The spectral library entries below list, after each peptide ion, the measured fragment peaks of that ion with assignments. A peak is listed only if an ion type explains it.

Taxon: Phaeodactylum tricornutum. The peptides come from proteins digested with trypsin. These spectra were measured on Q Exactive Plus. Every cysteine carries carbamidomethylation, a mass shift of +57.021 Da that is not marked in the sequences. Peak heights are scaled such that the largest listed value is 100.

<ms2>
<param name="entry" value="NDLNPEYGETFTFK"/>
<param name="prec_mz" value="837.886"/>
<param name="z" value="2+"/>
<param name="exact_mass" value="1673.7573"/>
<peaks>
  <p mz="120.0804" intensity="43" ion="imm F"/>
  <p mz="129.1017" intensity="47" ion="y1-18"/>
  <p mz="130.0857" intensity="15" ion="y1-17"/>
  <p mz="136.0750" intensity="37" ion="imm Y"/>
  <p mz="147.1122" intensity="27" ion="y1"/>
  <p mz="199.1065" intensity="14" ion="PE-28 internal"/>
  <p mz="201.1224" intensity="20" ion="DL-28 internal"/>
  <p mz="202.0811" intensity="25" ion="a2"/>
  <p mz="212.1021" intensity="9" ion="NP internal"/>
  <p mz="227.1013" intensity="21" ion="PE internal"/>
  <p mz="228.1329" intensity="15" ion="LN internal"/>
  <p mz="229.1172" intensity="9" ion="DL internal"/>
  <p mz="230.0761" intensity="100" ion="b2"/>
  <p mz="294.1799" intensity="10" ion="y2"/>
  <p mz="315.1651" intensity="7" ion="a3"/>
  <p mz="325.1487" intensity="13" ion="b3-18"/>
  <p mz="326.1342" intensity="10" ion="b3-17"/>
  <p mz="343.1595" intensity="65" ion="b3"/>
  <p mz="395.2275" intensity="10" ion="y3"/>
  <p mz="542.3011" intensity="10" ion="y4"/>
  <p mz="609.7834" intensity="8" ion="y10^2+"/>
  <p mz="643.3436" intensity="17" ion="y5"/>
  <p mz="829.4031" intensity="18" ion="y7"/>
  <p mz="992.4709" intensity="24" ion="y8"/>
  <p mz="1121.5074" intensity="10" ion="y9"/>
  <p mz="1200.5620" intensity="8" ion="y10-18"/>
  <p mz="1218.5609" intensity="61" ion="y10"/>
  <p mz="1332.5946" intensity="10" ion="y11"/>
</peaks>
</ms2>
Confidence: 0.99

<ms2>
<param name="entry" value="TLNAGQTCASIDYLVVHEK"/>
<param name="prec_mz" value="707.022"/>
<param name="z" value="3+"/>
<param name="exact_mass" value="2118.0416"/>
<peaks>
  <p mz="147.1118" intensity="7" ion="y1"/>
  <p mz="187.1431" intensity="100" ion="a2"/>
  <p mz="215.1378" intensity="25" ion="b2"/>
  <p mz="258.1425" intensity="6" ion="y2-18"/>
  <p mz="276.1539" intensity="6" ion="y2"/>
  <p mz="287.1328" intensity="5" ion="GQT internal"/>
  <p mz="301.1848" intensity="16" ion="a3"/>
  <p mz="329.1791" intensity="8" ion="b3"/>
  <p mz="366.1756" intensity="5" ion="VHE internal"/>
  <p mz="413.2121" intensity="32" ion="y3"/>
  <p mz="512.2803" intensity="23" ion="y4"/>
  <p mz="611.3492" intensity="18" ion="y5"/>
  <p mz="724.4341" intensity="10" ion="y6"/>
  <p mz="887.4967" intensity="15" ion="y7"/>
  <p mz="1002.5222" intensity="25" ion="y8"/>
  <p mz="1115.6022" intensity="9" ion="y9"/>
  <p mz="1202.6368" intensity="18" ion="y10"/>
  <p mz="1273.6721" intensity="14" ion="y11"/>
  <p mz="1433.6987" intensity="7" ion="y12"/>
  <p mz="1534.7559" intensity="8" ion="y13"/>
</peaks>
</ms2>
Confidence: 0.99

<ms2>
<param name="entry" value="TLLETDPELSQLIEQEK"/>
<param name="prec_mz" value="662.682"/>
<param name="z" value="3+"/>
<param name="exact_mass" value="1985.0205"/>
<peaks>
  <p mz="147.1119" intensity="19" ion="y1"/>
  <p mz="173.1271" intensity="12" ion="LS-28 internal"/>
  <p mz="183.1114" intensity="7" ion="LS-18 internal"/>
  <p mz="187.1429" intensity="100" ion="a2"/>
  <p mz="197.1268" intensity="11" ion="b2-18"/>
  <p mz="199.1060" intensity="9" ion="PE-28 internal"/>
  <p mz="199.1788" intensity="12" ion="LL-28 internal"/>
  <p mz="201.1224" intensity="10" ion="LS internal"/>
  <p mz="213.0852" intensity="10" ion="DP internal"/>
  <p mz="215.1375" intensity="79" ion="b2"/>
  <p mz="216.0964" intensity="25" ion="SQ internal"/>
  <p mz="227.1009" intensity="32" ion="PE internal"/>
  <p mz="227.1736" intensity="10" ion="LL internal"/>
  <p mz="240.0970" intensity="9" ion="EQ-18 internal"/>
  <p mz="242.1480" intensity="9" ion="QL internal"/>
  <p mz="243.1317" intensity="27" ion="LE internal"/>
  <p mz="258.1053" intensity="12" ion="EQ internal"/>
  <p mz="258.1432" intensity="9" ion="y2-18"/>
  <p mz="276.1537" intensity="7" ion="y2"/>
  <p mz="328.2208" intensity="12" ion="b3"/>
  <p mz="329.1795" intensity="11" ion="LSQ internal"/>
  <p mz="340.1853" intensity="15" ion="PEL internal"/>
  <p mz="342.1284" intensity="5" ion="DPE internal"/>
  <p mz="386.2006" intensity="16" ion="y3-18"/>
  <p mz="387.1852" intensity="15" ion="y3-17"/>
  <p mz="404.2113" intensity="16" ion="y3"/>
  <p mz="427.2153" intensity="6" ion="PELS internal"/>
  <p mz="435.2378" intensity="6" ion="y7-18^2+"/>
  <p mz="457.2637" intensity="10" ion="b4"/>
  <p mz="459.2023" intensity="10" ion="LETD internal"/>
  <p mz="515.2435" intensity="18" ion="y4-18"/>
  <p mz="533.2527" intensity="44" ion="y4"/>
  <p mz="646.3364" intensity="51" ion="y5"/>
  <p mz="655.3276" intensity="9" ion="b6-18"/>
  <p mz="657.3484" intensity="8" ion="y11^2+"/>
  <p mz="673.3361" intensity="21" ion="b6"/>
  <p mz="759.4198" intensity="38" ion="y6"/>
  <p mz="870.4526" intensity="17" ion="y7-17"/>
  <p mz="881.4204" intensity="6" ion="b8-18"/>
  <p mz="887.4797" intensity="10" ion="y7"/>
  <p mz="899.4274" intensity="23" ion="b8"/>
  <p mz="957.4824" intensity="6" ion="y8-17"/>
  <p mz="974.5117" intensity="36" ion="y8"/>
  <p mz="1087.5963" intensity="10" ion="y9"/>
  <p mz="1313.6881" intensity="10" ion="y11"/>
</peaks>
</ms2>
Confidence: 0.99